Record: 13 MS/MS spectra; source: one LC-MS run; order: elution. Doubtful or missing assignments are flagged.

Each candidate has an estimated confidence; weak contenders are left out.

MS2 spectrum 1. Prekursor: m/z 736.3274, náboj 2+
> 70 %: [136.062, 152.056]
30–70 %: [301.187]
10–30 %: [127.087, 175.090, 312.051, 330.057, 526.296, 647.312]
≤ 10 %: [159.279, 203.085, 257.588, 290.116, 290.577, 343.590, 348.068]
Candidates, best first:
1. AMSTTSISS[Phospho]PQPGK (low, 45%)
2. AMSTTS[Phospho]ISSPQPGK (very low, 20%)
3. AMSTTSIS[Phospho]SPQPGK (very low, 15%)
4. AMSTT[Phospho]SISSPQPGK (very low, 5%)
These differ only in where the modification sits.
Peak identities (best match): a2 = 175.090 | b2 = 203.085 | b3 = 290.116 | y3 = 301.187 | y5 = 526.296

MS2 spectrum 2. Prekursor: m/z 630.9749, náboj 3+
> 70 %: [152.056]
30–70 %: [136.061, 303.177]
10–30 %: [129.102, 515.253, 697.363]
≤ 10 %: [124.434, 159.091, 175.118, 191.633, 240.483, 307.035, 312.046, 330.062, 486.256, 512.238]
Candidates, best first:
1. KPSGSPDLWKLS[Phospho]PDQR (fairly high, 90%)
Peak identities: imm(W) = 159.091 | y1 = 175.118 | y2 = 303.177 | y4 = 515.253 | y6-H3PO4 = 697.363

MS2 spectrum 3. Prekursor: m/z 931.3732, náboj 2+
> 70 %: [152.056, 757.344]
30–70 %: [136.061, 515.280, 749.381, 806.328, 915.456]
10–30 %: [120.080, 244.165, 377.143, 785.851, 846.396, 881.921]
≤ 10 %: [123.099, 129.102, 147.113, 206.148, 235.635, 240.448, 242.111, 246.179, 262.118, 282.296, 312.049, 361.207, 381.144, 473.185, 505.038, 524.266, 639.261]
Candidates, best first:
1. FNDPSGC[Carbamidomethyl]APS[Phospho]PGAYDVK (high, 99%)
Peak identities: imm(F) = 120.080 | y1-H2O = 129.102 | y1 = 147.113 | PSG internal = 242.111 | y2 = 246.179 | b2 = 262.118 | y3 = 361.207 | b3 = 377.143 | y4 = 524.266 | y7 = 749.381 | y9-H3PO4 = 915.456

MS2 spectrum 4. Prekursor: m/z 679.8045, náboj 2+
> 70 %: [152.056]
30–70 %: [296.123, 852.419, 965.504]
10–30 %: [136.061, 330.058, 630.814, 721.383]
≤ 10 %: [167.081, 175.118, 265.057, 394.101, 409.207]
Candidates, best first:
1. S[Phospho]PEIMSTISGTR (fairly high, 90%)
Peak identities: b2-H3PO4 = 167.081 | y1 = 175.118 | b2 = 265.057 | b3-H3PO4 = 296.123 | b3 = 394.101 | b4-H3PO4 = 409.207 | precursor-H3PO4++ = 630.814 | y7 = 721.383 | y8 = 852.419 | y9 = 965.504

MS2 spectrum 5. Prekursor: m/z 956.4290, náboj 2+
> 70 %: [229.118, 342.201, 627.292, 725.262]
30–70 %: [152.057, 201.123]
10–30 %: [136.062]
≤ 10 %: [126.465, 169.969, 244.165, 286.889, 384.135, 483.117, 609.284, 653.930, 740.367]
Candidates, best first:
1. DLLVSSGSNNSLPC[Carbamidomethyl]GS[Phospho]PK (fairly high, 90%)
Peak identities: a2 = 201.123 | b2 = 229.118 | y2 = 244.165 | b3 = 342.201 | y6-H3PO4 = 627.292 | y6 = 725.262 | y7-H3PO4 = 740.367

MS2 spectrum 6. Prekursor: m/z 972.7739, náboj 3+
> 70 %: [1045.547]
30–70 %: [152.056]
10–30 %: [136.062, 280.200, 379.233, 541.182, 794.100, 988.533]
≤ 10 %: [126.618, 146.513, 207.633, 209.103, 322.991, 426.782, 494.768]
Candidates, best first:
1. AHC[Carbamidomethyl]GDPVSLAAAGDGS[Phospho]PDIGPTGELSGSLK (low, 45%)
2. AHC[Carbamidomethyl]GDPVS[Phospho]LAAAGDGSPDIGPTGELSGSLK (very low, 15%)
These differ only in where the modification sits.
Peak identities (best match): b2 = 209.103 | y10++ = 494.768 | b5 = 541.182 | y10 = 988.533 | y11 = 1045.547

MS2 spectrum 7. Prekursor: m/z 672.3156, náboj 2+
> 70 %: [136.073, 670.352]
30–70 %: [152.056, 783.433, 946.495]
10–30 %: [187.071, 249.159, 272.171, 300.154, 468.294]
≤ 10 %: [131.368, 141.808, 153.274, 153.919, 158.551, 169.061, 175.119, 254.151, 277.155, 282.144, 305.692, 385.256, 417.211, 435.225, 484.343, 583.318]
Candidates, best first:
1. EGLYLSDT[Phospho]LPR (fairly high, 90%)
2. EGLYLS[Phospho]DTLPR (very low, 5%)
These differ only in where the modification sits.
Peak identities (best match): b2-H2O = 169.061 | y1 = 175.119 | b2 = 187.071 | LY-CO internal = 249.159 | y2 = 272.171 | LY internal = 277.155 | b3-H2O = 282.144 | b3 = 300.154 | y3 = 385.256 | y4-H3PO4 = 468.294 | y5-H3PO4 = 583.318 | y6-H3PO4 = 670.352 | y7-H3PO4 = 783.433 | y8-H3PO4 = 946.495

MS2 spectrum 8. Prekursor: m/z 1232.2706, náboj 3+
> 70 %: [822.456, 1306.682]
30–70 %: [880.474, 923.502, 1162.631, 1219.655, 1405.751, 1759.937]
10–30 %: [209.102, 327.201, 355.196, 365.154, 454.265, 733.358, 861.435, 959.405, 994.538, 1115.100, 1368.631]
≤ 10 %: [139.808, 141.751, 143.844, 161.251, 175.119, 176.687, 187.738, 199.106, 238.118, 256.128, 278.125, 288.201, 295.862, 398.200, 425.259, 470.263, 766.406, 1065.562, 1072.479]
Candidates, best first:
1. AHSS[Phospho]PASLQLGAVS[Phospho]PGTLTPTGVVSGPAATPTAQHLR (medium, 65%)
2. AHS[Phospho]SPASLQLGAVS[Phospho]PGTLTPTGVVSGPAATPTAQHLR (very low, 20%)
3. AHSSPAS[Phospho]LQLGAVS[Phospho]PGTLTPTGVVSGPAATPTAQHLR (very low, 15%)
These differ only in where the modification sits.
Peak identities (best match): y1 = 175.119 | TP internal = 199.106 | b2 = 209.102 | PAS-H2O internal = 238.118 | PAS internal = 256.128 | b3-H2O = 278.125 | y2 = 288.201 | PTGV internal = 355.196 | b4-H3PO4 = 365.154 | PTAQ internal = 398.200 | y3 = 425.259 | PTGVV internal = 454.265 | PGTLT internal = 470.263 | b8-H3PO4 = 733.358 | y7 = 822.456 | y18++ = 880.474 | y8 = 923.502 | y9 = 994.538 | b10 = 1072.479 | y23++ = 1115.100 | y11 = 1162.631 | y12 = 1219.655 | y13 = 1306.682 | b14-H3PO4 = 1368.631 | y14 = 1405.751 | y18 = 1759.937

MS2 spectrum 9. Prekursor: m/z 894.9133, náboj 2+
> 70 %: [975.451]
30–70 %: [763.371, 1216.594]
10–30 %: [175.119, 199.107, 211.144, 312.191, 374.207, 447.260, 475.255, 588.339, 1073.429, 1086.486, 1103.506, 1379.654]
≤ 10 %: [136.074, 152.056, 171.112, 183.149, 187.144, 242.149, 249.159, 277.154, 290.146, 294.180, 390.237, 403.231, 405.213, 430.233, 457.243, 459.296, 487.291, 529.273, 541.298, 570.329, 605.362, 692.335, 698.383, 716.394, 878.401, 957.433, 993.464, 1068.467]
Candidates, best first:
1. TPLYLQPDAYGS[Phospho]LDR (high, 99%)
Peak identities: imm(Y) = 136.074 | a2 = 171.112 | y1 = 175.119 | PL-CO internal = 183.149 | b2 = 199.107 | PL internal = 211.144 | LQ internal = 242.149 | LY-CO internal = 249.159 | LY internal = 277.154 | y2 = 290.146 | b3-H2O = 294.180 | b3 = 312.191 | PLY internal = 374.207 | LYL internal = 390.237 | y3 = 403.231 | YLQ internal = 405.213 | a4 = 447.260 | b4-H2O = 457.243 | b4 = 475.255 | PLYL internal = 487.291 | y5-H3PO4 = 529.273 | b5-H2O = 570.329 | b5 = 588.339 | y6-H3PO4 = 692.335 | b6-H2O = 698.383 | b6 = 716.394 | y7-H3PO4 = 763.371 | y8-H3PO4 = 878.401 | y9-H3PO4 = 975.451 | y9 = 1073.429 | y10-H3PO4 = 1103.506 | y11-H3PO4 = 1216.594 | y12-H3PO4 = 1379.654

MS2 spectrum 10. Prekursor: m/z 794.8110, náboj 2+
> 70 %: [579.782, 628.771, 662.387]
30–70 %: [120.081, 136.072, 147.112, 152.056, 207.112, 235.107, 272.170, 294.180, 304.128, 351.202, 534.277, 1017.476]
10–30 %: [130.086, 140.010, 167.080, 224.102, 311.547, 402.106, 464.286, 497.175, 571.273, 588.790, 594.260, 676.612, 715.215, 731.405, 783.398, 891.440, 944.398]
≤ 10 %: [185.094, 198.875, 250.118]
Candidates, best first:
1. AYS[Phospho]PTC[Carbamidomethyl]S[Phospho]PTLGFK (high, 99%)
Peak identities: imm(F) = 120.081 | y1-NH3 = 130.086 | y1 = 147.112 | a2 = 207.112 | b2 = 235.107 | y2 = 294.180 | b3-H3PO4 = 304.128 | y3 = 351.202 | b3 = 402.106 | y4 = 464.286 | y10++ = 594.260 | y11-H3PO4++ = 628.771 | y6 = 662.387 | y7-H3PO4 = 731.405 | y8-H3PO4 = 891.440

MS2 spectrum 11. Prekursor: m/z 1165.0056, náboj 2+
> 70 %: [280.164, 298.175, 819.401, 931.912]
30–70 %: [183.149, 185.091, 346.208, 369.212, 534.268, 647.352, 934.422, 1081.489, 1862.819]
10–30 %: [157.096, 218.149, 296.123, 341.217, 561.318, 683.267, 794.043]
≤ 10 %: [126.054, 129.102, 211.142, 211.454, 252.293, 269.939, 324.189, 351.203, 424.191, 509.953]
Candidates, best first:
1. SPLAPSEGAGS[Phospho]DVFDGDLGMGAAK (low, 55%)
2. SPLAPS[Phospho]EGAGSDVFDGDLGMGAAK (very low, 35%)
These differ only in where the modification sits.
Peak identities (best match): y1-H2O = 129.102 | a2 = 157.096 | PL-CO internal = 183.149 | b2 = 185.091 | PL internal = 211.142 | y2 = 218.149 | b3-H2O = 280.164 | b3 = 298.175 | a4 = 341.217 | y4 = 346.208 | b4-H2O = 351.203 | b4 = 369.212 | y6 = 534.268 | y7 = 647.352 | y9 = 819.401 | y20-H3PO4++ = 931.912 | y10 = 934.422 | y11 = 1081.489 | y20-H3PO4 = 1862.819

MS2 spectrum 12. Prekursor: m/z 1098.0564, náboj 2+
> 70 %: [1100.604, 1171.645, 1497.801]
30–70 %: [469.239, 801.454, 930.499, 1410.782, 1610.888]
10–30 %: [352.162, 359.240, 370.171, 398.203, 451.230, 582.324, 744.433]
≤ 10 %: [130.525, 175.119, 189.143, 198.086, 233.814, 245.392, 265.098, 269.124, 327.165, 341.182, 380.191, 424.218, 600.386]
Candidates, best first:
1. AGSATVLSGS[Phospho]IAGLEGGSQLALR (fairly high, 90%)
2. AGSATVLS[Phospho]GSIAGLEGGSQLALR (very low, 5%)
These differ only in where the modification sits.
Peak identities (best match): y1 = 175.119 | b3-H2O = 198.086 | b4-H2O = 269.124 | y3 = 359.240 | b5-H2O = 370.171 | b6-H2O = 469.239 | b7-H2O = 582.324 | y5 = 600.386 | y7 = 744.433 | y8 = 801.454 | y9 = 930.499 | y11 = 1100.604 | y12 = 1171.645 | y15-H3PO4 = 1410.782 | y16-H3PO4 = 1497.801 | y17-H3PO4 = 1610.888

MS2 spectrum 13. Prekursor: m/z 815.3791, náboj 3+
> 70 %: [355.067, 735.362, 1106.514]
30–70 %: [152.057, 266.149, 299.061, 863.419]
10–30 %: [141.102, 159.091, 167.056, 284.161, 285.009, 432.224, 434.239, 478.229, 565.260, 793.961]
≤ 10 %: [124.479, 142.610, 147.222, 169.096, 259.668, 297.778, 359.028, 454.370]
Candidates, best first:
1. SVPS[Phospho]VFAAAAAGTQGWQGLSSSER (low, 45%)
2. S[Phospho]VPSVFAAAAAGTQGWQGLSSSER (low, 40%)
3. SVPSVFAAAAAGT[Phospho]QGWQGLSSSER (very low, 5%)
These differ only in where the modification sits.
Peak identities (best match): imm(W) = 159.091 | b2-H2O = 169.096 | b3-H2O = 266.149 | b3 = 284.161 | y4 = 478.229 | y5 = 565.260 | y7 = 735.362 | y8 = 863.419 | y10 = 1106.514

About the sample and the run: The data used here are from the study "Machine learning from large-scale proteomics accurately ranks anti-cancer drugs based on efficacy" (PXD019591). Sample species: Homo sapiens. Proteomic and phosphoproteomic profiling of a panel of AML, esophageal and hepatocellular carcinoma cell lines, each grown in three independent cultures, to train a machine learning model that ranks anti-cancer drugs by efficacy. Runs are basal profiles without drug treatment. Recorded for this sample: material: cancer cell line. Protease used: trypsin. Acquired on Q Exactive Plus.